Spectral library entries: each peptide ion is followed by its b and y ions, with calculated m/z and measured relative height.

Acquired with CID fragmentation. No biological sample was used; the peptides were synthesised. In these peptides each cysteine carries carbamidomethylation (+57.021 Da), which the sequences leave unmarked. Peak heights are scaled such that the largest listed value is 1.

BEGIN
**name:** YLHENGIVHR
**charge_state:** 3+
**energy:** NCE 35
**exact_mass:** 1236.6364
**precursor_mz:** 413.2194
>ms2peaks
156.593 = 0.050 y2^2+
175.119 = 0.230 y1
206.127 = 0.100 y3^2+
262.669 = 0.030 y4^2+
272.132 = 0.070 b4^2+
277.155 = 0.100 b2
291.180 = 0.030 y5^2+
312.178 = 0.230 y2
329.153 = 0.060 b5^2+
348.201 = 0.060 y6^2+
357.664 = 0.060 b6^2+
463.740 = 0.050 b8^2+
481.252 = 1.000 y8^2+
524.330 = 0.070 y4
532.270 = 0.080 b9^2+
537.794 = 0.110 y9^2+
543.256 = 0.030 b4
581.352 = 0.080 y5
657.299 = 0.030 b5
695.395 = 0.030 y6
714.321 = 0.160 b6
827.405 = 0.070 b7
END

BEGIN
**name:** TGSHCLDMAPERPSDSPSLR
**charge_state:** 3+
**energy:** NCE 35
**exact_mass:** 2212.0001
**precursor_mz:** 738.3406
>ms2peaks
246.108 = 0.023 b3
272.103 = 0.012 b5^2+
288.203 = 0.023 y2
328.645 = 0.012 b6^2+
337.677 = 0.023 y6^2+
375.235 = 0.012 y3
381.193 = 0.023 y7^2+
383.167 = 0.070 b4
386.158 = 0.023 b7^2+
429.719 = 0.023 y8^2+
451.678 = 0.023 b8^2+
472.288 = 0.081 y4
487.197 = 0.023 b9^2+
507.770 = 0.058 y9^2+
535.723 = 0.058 b10^2+
543.198 = 0.128 b5
559.320 = 0.686 y5
572.291 = 0.047 y10^2+
600.245 = 0.151 b11^2+
620.818 = 0.279 y11^2+
656.282 = 0.047 b6
656.336 = 0.954 y12^2+
674.347 = 0.256 y6
678.295 = 0.105 b12^2+
721.856 = 1.000 y13^2+
726.822 = 0.488 b13^2+
761.379 = 0.070 y7
770.338 = 0.070 b14^2+
771.309 = 0.256 b7
779.370 = 0.209 y14^2+
827.851 = 0.663 b15^2+
835.912 = 0.546 y15^2+
858.432 = 0.186 y8
871.367 = 0.116 b16^2+
902.349 = 0.116 b8
915.927 = 0.965 y16^2+
919.893 = 0.081 b17^2+
963.409 = 0.174 b18^2+
973.387 = 0.453 b9
984.457 = 0.140 y17^2+
1014.533 = 0.070 y9
1019.951 = 0.116 b19^2+
1027.973 = 0.023 y18^2+
1056.484 = 0.023 y19^2+
1070.439 = 0.023 b10
1143.575 = 0.012 y10
1199.482 = 0.023 b11
1311.665 = 0.012 y12
END

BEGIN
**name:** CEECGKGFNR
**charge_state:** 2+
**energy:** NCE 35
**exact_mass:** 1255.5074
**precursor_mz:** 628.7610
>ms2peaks
289.162 = 0.081 y2
290.081 = 0.297 b2
419.123 = 0.351 b3
419.703 = 0.162 y7^2+
436.230 = 0.162 y3
484.224 = 0.243 y8^2+
484.684 = 0.054 b8^2+
493.252 = 1.000 y4
541.705 = 0.054 b9^2+
548.746 = 0.243 y9^2+
579.154 = 0.784 b4
621.347 = 0.324 y5
678.368 = 0.432 y6
764.270 = 0.108 b6
838.399 = 0.487 y7
967.441 = 0.459 y8
968.360 = 0.324 b8
1082.403 = 0.081 b9
END

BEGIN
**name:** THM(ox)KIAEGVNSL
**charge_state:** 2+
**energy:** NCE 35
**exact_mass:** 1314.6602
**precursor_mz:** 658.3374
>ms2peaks
219.134 = 0.038 y2
239.114 = 0.346 b2
333.177 = 0.205 y3
386.149 = 0.103 b3
414.208 = 0.038 b7^2+
432.245 = 0.026 y4
442.718 = 0.013 b8^2+
489.267 = 0.154 y5
492.253 = 0.179 b9^2+
514.244 = 0.090 b4
549.274 = 0.603 b10^2+
592.790 = 1.000 b11^2+
607.814 = 0.256 y11^2+
618.309 = 0.346 y6
627.328 = 0.205 b5
689.346 = 0.218 y7
698.365 = 0.321 b6
802.430 = 0.077 y8
827.408 = 0.487 b7
884.429 = 0.064 b8
930.525 = 0.192 y9
983.498 = 0.692 b9
1077.561 = 0.577 y10
1097.541 = 0.038 b10
END

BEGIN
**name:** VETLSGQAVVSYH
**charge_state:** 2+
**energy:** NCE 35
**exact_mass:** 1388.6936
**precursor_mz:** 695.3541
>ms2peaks
229.118 = 0.020 b2
319.140 = 0.100 y2
330.166 = 0.200 b3
338.177 = 0.010 y6^2+
406.172 = 1.000 y3
443.250 = 0.180 b4
474.233 = 0.030 y9^2+
505.241 = 0.900 y4
530.282 = 0.220 b5
530.775 = 0.070 y10^2+
581.299 = 0.100 y11^2+
587.304 = 0.110 b6
604.309 = 0.450 y5
645.820 = 0.080 y12^2+
675.346 = 0.370 y6
715.362 = 0.120 b7
786.399 = 0.230 b8
803.405 = 0.140 y7
860.426 = 0.810 y8
885.468 = 0.560 b9
947.458 = 0.890 y9
984.536 = 0.700 b10
1060.542 = 0.360 y10
1071.568 = 0.090 b11
1161.590 = 0.030 y11
1234.631 = 0.210 b12
END

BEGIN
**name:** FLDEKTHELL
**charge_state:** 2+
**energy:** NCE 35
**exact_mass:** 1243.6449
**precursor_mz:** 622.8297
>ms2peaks
245.186 = 0.090 y2
261.160 = 0.210 b2
367.690 = 0.020 b6^2+
374.229 = 0.020 y3
376.187 = 0.140 b3
435.240 = 0.040 y7^2+
436.219 = 0.040 b7^2+
492.753 = 0.240 y8^2+
500.740 = 0.480 b8^2+
505.229 = 0.070 b4
511.287 = 0.040 y4
549.295 = 0.180 y9^2+
557.282 = 1.000 b9^2+
612.335 = 0.070 y5
633.324 = 0.020 b5
734.372 = 0.030 b6
740.430 = 0.220 y6
869.473 = 0.140 y7
871.431 = 0.140 b7
984.500 = 0.500 y8
1000.473 = 0.200 b8
1097.584 = 0.010 y9
1113.557 = 0.020 b9
END

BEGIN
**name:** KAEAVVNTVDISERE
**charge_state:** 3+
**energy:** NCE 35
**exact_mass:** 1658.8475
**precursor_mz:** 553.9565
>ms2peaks
304.162 = 0.040 y2
317.164 = 0.050 y5^2+
329.182 = 0.020 b3
356.703 = 0.010 b7^2+
374.677 = 0.050 y6^2+
400.219 = 0.020 b4
407.227 = 0.130 b8^2+
424.211 = 0.060 y7^2+
433.204 = 0.240 y3
456.761 = 0.320 b9^2+
474.735 = 0.030 y8^2+
499.287 = 0.190 b5
514.275 = 0.190 b10^2+
520.236 = 0.380 y4
531.757 = 0.050 y9^2+
570.817 = 0.190 b11^2+
581.291 = 0.040 y10^2+
598.356 = 0.070 b6
614.333 = 0.160 b12^2+
630.825 = 0.060 y11^2+
633.320 = 0.130 y5
666.344 = 0.020 y12^2+
678.854 = 0.040 b13^2+
712.399 = 0.050 b7
748.347 = 1.000 y6
756.904 = 0.570 b14^2+
766.384 = 0.080 y14^2+
813.446 = 0.140 b8
847.416 = 0.040 y7
912.515 = 0.050 b9
1027.542 = 0.050 b10
END

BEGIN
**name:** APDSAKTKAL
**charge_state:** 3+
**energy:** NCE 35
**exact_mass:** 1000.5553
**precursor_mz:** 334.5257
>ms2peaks
169.097 = 0.020 b2
284.124 = 0.020 b3
316.211 = 0.050 y6^2+
359.727 = 0.060 y7^2+
371.156 = 0.010 b4
400.219 = 0.020 b8^2+
417.240 = 0.340 y8^2+
432.282 = 0.020 y4
435.738 = 0.030 b9^2+
465.766 = 1.000 y9^2+
END

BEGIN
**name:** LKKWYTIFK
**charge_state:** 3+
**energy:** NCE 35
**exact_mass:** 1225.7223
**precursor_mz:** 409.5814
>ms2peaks
147.113 = 0.192 y1
204.136 = 0.021 y3^2+
242.186 = 0.128 b2
254.660 = 0.043 y4^2+
278.684 = 0.085 b4^2+
294.181 = 0.234 y2
336.192 = 0.255 y5^2+
360.216 = 0.277 b5^2+
370.281 = 0.085 b3
429.231 = 0.149 y6^2+
467.281 = 0.128 b7^2+
493.279 = 0.660 y7^2+
508.313 = 0.724 y4
540.816 = 0.489 b8^2+
556.361 = 0.128 b4
557.326 = 1.000 y8^2+
671.376 = 0.149 y5
719.424 = 0.064 b5
820.472 = 0.043 b6
857.456 = 0.128 y6
933.556 = 0.021 b7
985.551 = 0.021 y7
END

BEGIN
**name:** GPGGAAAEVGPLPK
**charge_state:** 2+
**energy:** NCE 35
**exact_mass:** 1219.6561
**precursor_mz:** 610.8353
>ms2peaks
212.103 = 0.050 b3
244.166 = 0.290 y2
269.124 = 0.070 b4
340.162 = 0.290 b5
357.250 = 0.010 y3
411.199 = 0.330 b6
454.302 = 0.310 y4
482.236 = 0.150 b7
511.324 = 0.610 y5
582.325 = 0.130 y13^2+
710.347 = 0.290 b9
739.435 = 0.520 y7
767.368 = 0.160 b10
810.472 = 0.940 y8
881.509 = 1.000 y9
952.546 = 0.200 y10
977.505 = 0.440 b12
1009.568 = 0.110 y11
1066.589 = 0.220 y12
1074.558 = 0.010 b13
END

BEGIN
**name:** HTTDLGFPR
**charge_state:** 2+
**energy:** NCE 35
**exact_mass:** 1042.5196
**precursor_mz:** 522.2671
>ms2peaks
175.119 = 0.040 y1
228.098 = 0.140 b4^2+
239.114 = 0.310 b2
272.172 = 0.080 y2
403.214 = 0.020 y7^2+
419.240 = 0.050 y3
453.738 = 0.020 y8^2+
455.188 = 0.370 b4
476.262 = 0.180 y4
568.273 = 0.080 b5
589.346 = 0.610 y5
625.294 = 0.030 b6
704.373 = 0.130 y6
772.362 = 0.090 b7
805.420 = 1.000 y7
869.415 = 0.020 b8
906.468 = 0.560 y8
END